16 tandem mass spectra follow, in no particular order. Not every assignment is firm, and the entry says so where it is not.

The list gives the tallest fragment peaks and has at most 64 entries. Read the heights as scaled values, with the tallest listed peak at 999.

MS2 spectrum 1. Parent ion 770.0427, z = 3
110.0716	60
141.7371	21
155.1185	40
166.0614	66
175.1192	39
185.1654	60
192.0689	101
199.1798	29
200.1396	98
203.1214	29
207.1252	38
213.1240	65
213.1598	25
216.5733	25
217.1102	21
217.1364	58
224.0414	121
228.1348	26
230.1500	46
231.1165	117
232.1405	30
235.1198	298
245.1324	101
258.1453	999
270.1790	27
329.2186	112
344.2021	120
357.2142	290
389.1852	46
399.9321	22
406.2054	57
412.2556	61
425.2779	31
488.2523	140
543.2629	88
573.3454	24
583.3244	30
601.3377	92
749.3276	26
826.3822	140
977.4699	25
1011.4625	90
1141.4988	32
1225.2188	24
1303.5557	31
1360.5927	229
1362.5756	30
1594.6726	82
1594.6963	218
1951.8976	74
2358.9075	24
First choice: SGLVMLLPHGYEGQGPEHSSGR
Assignment confidence: almost certain, 99%
Peak labels:
ion	m/z
y1+	175.1192
y2+	232.1405
y4+	406.2054
y5+	543.2629
y8+	826.3822
y10+	1011.4625
y12+	1303.5557
y13+	1360.5927
y14++	749.3276
y15+	1594.6963
y18+	1951.8976
b3+	258.1453
b4+	357.2142
b5+	488.2523
b6+	601.3377
b6-H2O+	583.3244
a3+	230.1500
a4+	329.2186
a6+	573.3454
int(LV-CO)	185.1654
int(VM-CO)	203.1214
int(PH-CO)	207.1252
int(LV)	213.1598
int(ML-CO)	217.1364
int(VM)	231.1165
int(PH)	235.1198
int(ML)	245.1324
int(GLV)	270.1790
int(LVM)	344.2021
H immonium	110.0716

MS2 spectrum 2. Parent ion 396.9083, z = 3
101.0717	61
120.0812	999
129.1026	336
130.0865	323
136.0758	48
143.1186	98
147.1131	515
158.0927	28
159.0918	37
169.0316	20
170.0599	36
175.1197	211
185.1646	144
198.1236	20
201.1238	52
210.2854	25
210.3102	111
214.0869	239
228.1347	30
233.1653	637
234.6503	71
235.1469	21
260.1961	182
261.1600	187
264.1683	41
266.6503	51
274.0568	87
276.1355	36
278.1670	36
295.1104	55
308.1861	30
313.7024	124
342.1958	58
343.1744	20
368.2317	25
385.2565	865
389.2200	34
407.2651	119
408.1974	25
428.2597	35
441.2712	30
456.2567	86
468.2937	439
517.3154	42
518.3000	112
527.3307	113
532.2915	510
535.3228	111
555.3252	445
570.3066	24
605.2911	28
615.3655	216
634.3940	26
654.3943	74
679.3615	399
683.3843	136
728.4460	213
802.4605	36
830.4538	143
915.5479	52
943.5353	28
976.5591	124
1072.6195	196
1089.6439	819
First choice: VLRGEVQFLK
Assignment confidence: almost certain, 99%
Peak labels:
ion	m/z
y1+	147.1131
y2+	260.1961
y3+	407.2651
y4+	535.3228
y5+	634.3940
y8+	976.5591
y9+	1089.6439
b5+	555.3252
b5++	278.1670
b6+	654.3943
y1-H2O+	129.1026
y1-NH3+	130.0865
y4-H2O+	517.3154
y4-NH3+	518.3000
y9-NH3+	1072.6195
b8-H2O++	456.2567
a2+	185.1646
a5+	527.3307
int(VQ)	228.1347
int(FL-CO)	233.1653
int(FL)	261.1600
int(QF)	276.1355
int(RGE)	343.1744
int(QFL)	389.2200
Q immonium	101.0717
F immonium	120.0812

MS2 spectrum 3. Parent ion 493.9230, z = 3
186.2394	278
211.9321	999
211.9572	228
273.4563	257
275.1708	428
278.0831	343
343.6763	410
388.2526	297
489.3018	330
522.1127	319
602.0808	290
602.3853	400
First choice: M[Oxidation]NIQDM[Oxidation]ILTLQK
Assignment confidence: highly likely, 90%
Peak labels:
ion	m/z
y2+	275.1708
y3+	388.2526
y4+	489.3018
y5+	602.3853

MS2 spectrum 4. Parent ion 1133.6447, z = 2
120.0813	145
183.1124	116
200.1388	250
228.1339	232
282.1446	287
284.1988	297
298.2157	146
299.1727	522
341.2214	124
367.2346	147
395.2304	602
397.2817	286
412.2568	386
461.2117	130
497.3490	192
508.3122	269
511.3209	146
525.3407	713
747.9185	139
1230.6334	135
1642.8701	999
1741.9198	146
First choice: QVALLVPTTILAQQHYETIK
Assignment confidence: highly likely, 90%
Peak labels:
ion	m/z
y10+	1230.6334
y14+	1642.8701
y15+	1741.9198
b2+	228.1339
b3+	299.1727
b4+	412.2568
b5+	525.3407
b3-NH3+	282.1446
b4-NH3+	395.2304
b5-NH3+	508.3122
a2+	200.1388
int(VAL)	284.1988
int(VALL)	397.2817

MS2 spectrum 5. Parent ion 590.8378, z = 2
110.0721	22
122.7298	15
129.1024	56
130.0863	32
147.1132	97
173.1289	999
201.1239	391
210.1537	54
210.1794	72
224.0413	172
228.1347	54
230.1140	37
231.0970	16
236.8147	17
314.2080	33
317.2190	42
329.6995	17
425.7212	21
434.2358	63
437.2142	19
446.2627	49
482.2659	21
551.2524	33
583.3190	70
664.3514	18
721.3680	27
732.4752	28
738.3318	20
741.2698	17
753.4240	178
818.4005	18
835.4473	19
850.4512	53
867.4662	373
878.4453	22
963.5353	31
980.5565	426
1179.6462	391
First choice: SIINGLHEGLK
Assignment confidence: almost certain, 99%
Peak labels:
ion	m/z
y1+	147.1132
y3+	317.2190
y4+	446.2627
y5+	583.3190
y7+	753.4240
y8+	867.4662
y8++	434.2358
y9+	980.5565
b2+	201.1239
b3+	314.2080
y1-H2O+	129.1024
y1-NH3+	130.0863
y8-NH3+	850.4512
y8-NH3++	425.7212
y9-NH3+	963.5353
y9-NH3++	482.2659
a2+	173.1289
int(IN)	228.1347
int(GLHE)	437.2142
H immonium	110.0721

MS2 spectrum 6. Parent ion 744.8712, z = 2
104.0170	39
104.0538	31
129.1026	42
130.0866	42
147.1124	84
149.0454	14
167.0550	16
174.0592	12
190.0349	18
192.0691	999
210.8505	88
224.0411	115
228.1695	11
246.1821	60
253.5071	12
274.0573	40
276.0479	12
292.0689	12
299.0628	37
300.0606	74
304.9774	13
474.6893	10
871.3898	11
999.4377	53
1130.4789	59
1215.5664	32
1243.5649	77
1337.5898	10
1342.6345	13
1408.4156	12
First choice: GTDRIPDDEMLVK
Assignment confidence: highly likely, 90%
Peak labels:
ion	m/z
y1+	147.1124
y2+	246.1821
b9+	999.4377
b10+	1130.4789
b11+	1243.5649
b12+	1342.6345
y1-H2O+	129.1026
y1-NH3+	130.0866
y2-H2O+	228.1695
a11+	1215.5664
M immonium	104.0538

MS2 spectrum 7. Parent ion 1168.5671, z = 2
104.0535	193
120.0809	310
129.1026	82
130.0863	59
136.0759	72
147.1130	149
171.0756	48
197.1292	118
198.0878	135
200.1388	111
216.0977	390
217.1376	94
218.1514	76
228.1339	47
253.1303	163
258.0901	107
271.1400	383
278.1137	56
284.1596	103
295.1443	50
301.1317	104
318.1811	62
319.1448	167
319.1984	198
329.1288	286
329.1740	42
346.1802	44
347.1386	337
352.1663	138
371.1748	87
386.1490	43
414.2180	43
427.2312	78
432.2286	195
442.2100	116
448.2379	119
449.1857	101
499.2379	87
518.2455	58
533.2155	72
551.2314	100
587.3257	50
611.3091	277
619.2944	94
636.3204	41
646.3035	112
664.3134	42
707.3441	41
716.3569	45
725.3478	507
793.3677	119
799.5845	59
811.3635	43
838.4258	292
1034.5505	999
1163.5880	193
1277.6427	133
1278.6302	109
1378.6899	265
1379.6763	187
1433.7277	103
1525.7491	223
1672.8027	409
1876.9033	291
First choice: AGSMIGFFFTNEPVINYETAK
Assignment confidence: almost certain, 99%
Peak labels:
ion	m/z
y1+	147.1130
y2+	218.1514
y3+	319.1984
y4+	448.2379
y5+	611.3091
y6+	725.3478
y7+	838.4258
y9+	1034.5505
y10+	1163.5880
y11+	1277.6427
y12+	1378.6899
y13+	1525.7491
y14+	1672.8027
y16+	1876.9033
b3+	216.0977
b4+	347.1386
b7+	664.3134
y1-H2O+	129.1026
y1-NH3+	130.0863
y2-H2O+	200.1388
y6-H2O+	707.3441
b3-H2O+	198.0878
b4-H2O+	329.1288
b5-H2O+	442.2100
b6-H2O+	499.2379
b7-H2O+	646.3035
b8-H2O+	793.3677
a4+	319.1448
a7+	636.3204
int(PV)	197.1292
int(IN)	228.1339
int(NY)	278.1137
int(FF)	295.1443
int(IGF)	318.1811
int(GFF)	352.1663
int(PVINYE)	716.3569
M immonium	104.0535
F immonium	120.0809
Y immonium	136.0759

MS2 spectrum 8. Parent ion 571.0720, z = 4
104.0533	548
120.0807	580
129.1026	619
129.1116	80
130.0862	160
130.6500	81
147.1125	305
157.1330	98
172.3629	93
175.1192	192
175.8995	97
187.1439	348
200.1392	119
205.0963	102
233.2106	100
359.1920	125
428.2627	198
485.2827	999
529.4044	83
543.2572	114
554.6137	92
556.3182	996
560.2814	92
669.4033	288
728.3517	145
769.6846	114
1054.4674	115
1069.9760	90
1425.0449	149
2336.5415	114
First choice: FGAGNILLKPASEGTGVIAGGPVR
Assignment confidence: highly likely, 90%
Peak labels:
ion	m/z
y1+	175.1192
y4+	428.2627
y5+	485.2827
y6+	556.3182
y7+	669.4033
b2+	205.0963
b6+	560.2814
b6-NH3+	543.2572
F immonium	120.0807
R immonium	129.1116

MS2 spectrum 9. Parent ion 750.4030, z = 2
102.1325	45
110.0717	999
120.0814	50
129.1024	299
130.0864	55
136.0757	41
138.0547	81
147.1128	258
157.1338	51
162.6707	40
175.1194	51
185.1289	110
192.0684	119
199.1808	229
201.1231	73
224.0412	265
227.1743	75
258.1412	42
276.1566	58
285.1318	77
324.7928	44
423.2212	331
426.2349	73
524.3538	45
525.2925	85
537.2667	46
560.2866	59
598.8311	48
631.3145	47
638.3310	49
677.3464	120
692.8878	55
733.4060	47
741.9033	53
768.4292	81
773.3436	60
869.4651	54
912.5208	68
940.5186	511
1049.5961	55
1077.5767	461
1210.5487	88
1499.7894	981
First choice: DRQIAALTAHFEK
Assignment confidence: almost certain, 99%
Peak labels:
ion	m/z
y1+	147.1128
y2+	276.1566
y3+	423.2212
y4+	560.2866
y5+	631.3145
y12++	692.8878
b7+	768.4292
b9+	940.5186
b10+	1077.5767
b12++	677.3464
y1-H2O+	129.1024
y1-NH3+	130.0864
y2-H2O+	258.1412
b6-NH3+	638.3310
b8-H2O++	426.2349
a9+	912.5208
parent+	1499.7894
int(IA-CO)	157.1338
int(IA)	185.1289
int(HF)	285.1318
H immonium	110.0717
F immonium	120.0814

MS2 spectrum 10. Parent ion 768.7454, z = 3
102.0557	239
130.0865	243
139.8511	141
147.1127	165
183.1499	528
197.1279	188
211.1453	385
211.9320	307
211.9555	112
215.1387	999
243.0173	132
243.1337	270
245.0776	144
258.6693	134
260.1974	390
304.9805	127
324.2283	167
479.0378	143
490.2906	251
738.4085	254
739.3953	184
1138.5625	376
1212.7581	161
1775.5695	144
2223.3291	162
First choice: EIPIISELTGLGDEVTFTEIK
Assignment confidence: highly likely, 90%
Peak labels:
ion	m/z
y1+	147.1127
y2+	260.1974
y4+	490.2906
y6+	738.4085
y10+	1138.5625
b2+	243.1337
y1-NH3+	130.0865
a1+	102.0557
a2+	215.1387
int(IP-CO)	183.1499
int(IP)	211.1453
int(DE)	245.0776
int(IPI)	324.2283

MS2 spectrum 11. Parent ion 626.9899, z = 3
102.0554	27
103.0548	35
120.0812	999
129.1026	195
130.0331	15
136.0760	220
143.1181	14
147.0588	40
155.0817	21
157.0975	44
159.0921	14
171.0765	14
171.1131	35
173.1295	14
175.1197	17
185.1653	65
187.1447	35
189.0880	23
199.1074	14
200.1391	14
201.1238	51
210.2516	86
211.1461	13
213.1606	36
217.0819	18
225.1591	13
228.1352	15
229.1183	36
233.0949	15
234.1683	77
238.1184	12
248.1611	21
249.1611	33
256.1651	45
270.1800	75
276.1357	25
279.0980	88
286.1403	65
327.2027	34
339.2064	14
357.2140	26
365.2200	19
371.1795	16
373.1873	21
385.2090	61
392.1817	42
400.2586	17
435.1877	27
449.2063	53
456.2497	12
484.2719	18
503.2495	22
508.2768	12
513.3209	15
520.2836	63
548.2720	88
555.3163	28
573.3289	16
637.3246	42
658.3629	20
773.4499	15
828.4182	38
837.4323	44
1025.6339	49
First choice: IVC[+71.0371]TIGPASESIEM[+15.9949]LTK
Assignment confidence: highly likely, 90%
Peak labels:
ion	m/z
y2+	248.1611
y4+	508.2768
y5+	637.3246
y7+	837.4323
b2+	213.1606
b6+	658.3629
y1-H2O+	129.1026
y5-CH4SO+	573.3289
a2+	185.1653
E immonium	102.0554

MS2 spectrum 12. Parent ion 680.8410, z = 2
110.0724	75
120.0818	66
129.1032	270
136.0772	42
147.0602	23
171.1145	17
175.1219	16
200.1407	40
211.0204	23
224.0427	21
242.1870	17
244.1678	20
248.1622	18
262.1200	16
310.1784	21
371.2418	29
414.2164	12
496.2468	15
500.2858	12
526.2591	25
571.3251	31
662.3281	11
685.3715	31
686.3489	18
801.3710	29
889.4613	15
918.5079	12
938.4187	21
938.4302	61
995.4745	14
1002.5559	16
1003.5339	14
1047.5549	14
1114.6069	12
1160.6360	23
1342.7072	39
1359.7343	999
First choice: [Gln->pyro-Glu]-QVVLHDSSYTTK
Assignment confidence: highly likely, 90%
Peak labels:
ion	m/z
y2+	248.1622
y6+	686.3489
y7+	801.3710
y8+	938.4187
y9++	526.2591
b3+	310.1784
y1-H2O+	129.1032
H immonium	110.0724
Y immonium	136.0772

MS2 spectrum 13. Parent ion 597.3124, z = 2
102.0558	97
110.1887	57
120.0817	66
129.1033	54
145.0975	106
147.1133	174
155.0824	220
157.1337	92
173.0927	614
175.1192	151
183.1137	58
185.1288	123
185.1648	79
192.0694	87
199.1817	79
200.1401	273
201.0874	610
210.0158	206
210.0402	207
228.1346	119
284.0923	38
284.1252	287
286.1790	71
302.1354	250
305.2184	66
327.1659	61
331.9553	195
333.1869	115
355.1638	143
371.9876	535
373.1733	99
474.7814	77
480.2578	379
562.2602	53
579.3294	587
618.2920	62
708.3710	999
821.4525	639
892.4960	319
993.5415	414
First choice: AETALEVFASR
Assignment confidence: almost certain, 99%
Peak labels:
ion	m/z
y1+	175.1192
y3+	333.1869
y4+	480.2578
y5+	579.3294
y6+	708.3710
y7+	821.4525
y8+	892.4960
y9+	993.5415
b2+	201.0874
b3+	302.1354
b4+	373.1733
b3-H2O+	284.1252
b4-H2O+	355.1638
a2+	173.0927
int(AL-CO)	157.1337
int(AL)	185.1288
int(TAL)	286.1790
E immonium	102.0558
F immonium	120.0817

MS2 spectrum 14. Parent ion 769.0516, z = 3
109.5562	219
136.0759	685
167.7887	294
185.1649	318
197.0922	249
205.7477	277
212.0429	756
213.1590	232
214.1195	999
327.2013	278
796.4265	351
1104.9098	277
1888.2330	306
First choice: VNIVTPDGPVYDADIEM[Oxidation]VSVR
Assignment confidence: about even, 60%
Peak labels:
ion	m/z
b2+	214.1195
b3+	327.2013
b8+	796.4265
b2-NH3+	197.0922
int(IV-CO)	185.1649
int(IV)	213.1590
Y immonium	136.0759

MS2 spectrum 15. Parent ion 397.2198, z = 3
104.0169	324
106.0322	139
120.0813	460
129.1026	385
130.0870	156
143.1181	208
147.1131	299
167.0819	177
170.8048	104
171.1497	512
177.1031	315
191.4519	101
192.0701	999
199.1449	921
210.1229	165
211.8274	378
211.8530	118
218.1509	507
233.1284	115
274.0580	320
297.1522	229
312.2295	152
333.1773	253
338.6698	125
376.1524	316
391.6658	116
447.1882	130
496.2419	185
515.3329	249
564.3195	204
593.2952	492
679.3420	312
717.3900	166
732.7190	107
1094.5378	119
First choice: VVIPSTPYDAK
Assignment confidence: almost certain, 99%
Peak labels:
ion	m/z
y1+	147.1131
y2+	218.1509
y3+	333.1773
y4+	496.2419
y5+	593.2952
y5++	297.1522
b2+	199.1449
b3+	312.2295
y1-H2O+	129.1026
y1-NH3+	130.0870
y6-H2O++	338.6698
a2+	171.1497
int(PYD)	376.1524
int(PYDA)	447.1882

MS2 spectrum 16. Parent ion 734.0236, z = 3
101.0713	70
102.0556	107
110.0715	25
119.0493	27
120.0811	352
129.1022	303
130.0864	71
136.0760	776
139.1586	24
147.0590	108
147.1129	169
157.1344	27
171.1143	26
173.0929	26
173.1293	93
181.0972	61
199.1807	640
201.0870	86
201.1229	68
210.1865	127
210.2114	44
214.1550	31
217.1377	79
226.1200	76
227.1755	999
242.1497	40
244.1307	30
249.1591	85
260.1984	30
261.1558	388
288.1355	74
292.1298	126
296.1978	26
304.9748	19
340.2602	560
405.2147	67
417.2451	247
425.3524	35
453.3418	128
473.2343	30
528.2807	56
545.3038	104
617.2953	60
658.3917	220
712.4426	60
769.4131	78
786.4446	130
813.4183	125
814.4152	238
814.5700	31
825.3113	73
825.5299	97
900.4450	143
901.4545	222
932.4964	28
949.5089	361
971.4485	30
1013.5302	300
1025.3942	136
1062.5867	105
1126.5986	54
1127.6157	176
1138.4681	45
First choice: ASFC[+71.0371]SEEAEILYQLQGVNK
Assignment confidence: highly likely, 90%
Peak labels:
ion	m/z
y1+	147.1129
y2+	261.1558
y4+	417.2451
y5+	545.3038
y6+	658.3917
y7+	786.4446
y8+	949.5089
y9+	1062.5867
b7+	825.3113
b9+	1025.3942
b10+	1138.4681
y1-H2O+	129.1022
y1-NH3+	130.0864
y2-NH3+	244.1307
y5-NH3+	528.2807
y7-NH3+	769.4131
b3-H2O+	288.1355
int(LYQ)	405.2147
Q immonium	101.0713
E immonium	102.0556
F immonium	120.0811
Y immonium	136.0760

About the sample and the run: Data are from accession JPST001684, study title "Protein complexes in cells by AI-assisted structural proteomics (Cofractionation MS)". organism=Bacillus subtilis subsp. subtilis str. 168. B. subtilis 168 cells crosslinked in cell with DSSO or untreated, lysed, native size-exclusion co-fractionation, trypsin digestion, C18 cleanup; label-free LC-MS/MS on Q Exactive HF with Ultimate 3000, 90 min gradient; MaxQuant peak lists. Digestion enzyme: trypsin.